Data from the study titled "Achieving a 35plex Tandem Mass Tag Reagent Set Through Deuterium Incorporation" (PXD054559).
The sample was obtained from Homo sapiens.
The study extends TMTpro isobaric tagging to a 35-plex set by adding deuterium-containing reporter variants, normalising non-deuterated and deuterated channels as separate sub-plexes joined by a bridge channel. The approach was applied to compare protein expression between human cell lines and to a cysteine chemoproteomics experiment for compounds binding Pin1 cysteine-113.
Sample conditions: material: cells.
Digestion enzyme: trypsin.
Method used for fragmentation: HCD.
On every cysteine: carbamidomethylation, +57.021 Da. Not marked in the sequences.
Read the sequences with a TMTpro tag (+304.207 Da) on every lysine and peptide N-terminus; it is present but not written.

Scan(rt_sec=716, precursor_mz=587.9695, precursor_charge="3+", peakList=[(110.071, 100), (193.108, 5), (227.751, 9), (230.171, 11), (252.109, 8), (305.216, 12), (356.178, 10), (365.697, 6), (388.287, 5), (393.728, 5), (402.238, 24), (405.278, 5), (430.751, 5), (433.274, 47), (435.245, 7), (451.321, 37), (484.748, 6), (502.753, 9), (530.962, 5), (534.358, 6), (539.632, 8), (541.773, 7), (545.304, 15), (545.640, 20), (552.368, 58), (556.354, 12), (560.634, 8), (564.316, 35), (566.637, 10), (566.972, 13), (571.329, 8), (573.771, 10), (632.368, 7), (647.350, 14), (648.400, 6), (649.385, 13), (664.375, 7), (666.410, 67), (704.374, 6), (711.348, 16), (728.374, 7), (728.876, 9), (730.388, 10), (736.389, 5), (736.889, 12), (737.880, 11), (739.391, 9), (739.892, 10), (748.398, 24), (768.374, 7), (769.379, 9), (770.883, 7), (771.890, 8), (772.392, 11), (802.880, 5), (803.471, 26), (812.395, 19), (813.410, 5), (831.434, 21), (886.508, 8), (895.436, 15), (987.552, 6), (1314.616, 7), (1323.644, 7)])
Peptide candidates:
1) QMM(+15.99)TM(+15.99)HNTK - very high
Mods: oxidation on M3 and oxidation on M5 | Chemical formula: C60[13C]14H126N16[15N]4O22S3 | Share of listed intensity explained: 62% | Bonds covered: 8 of 8 | Organism: Homo sapiens | Neutral mass: 1760.887 Da | Order taken from the database: none
Peak labels: imm H (110.071); int HN (252.109); intact tag (305.216); y4-NH3 2+ (393.728); y4 2+ (402.238); a1 (405.278); b1 (433.274); y1 (451.321); y2-H2O (534.358); y2 (552.368); b2 (564.316); precursor-CH4SO 3+ (566.637); precursor-CH4SO 3+ isotope (566.972); b3-CH4SO (647.350); y3-H2O (648.400); y3-NH3 (649.385); y3 (666.410); b3 (711.348); b4-CH4SO (748.398); y4 (803.471); b4 (812.395); y5-CH4SO (886.508); b5-CH4SO (895.436); y6-CH4SO (987.552)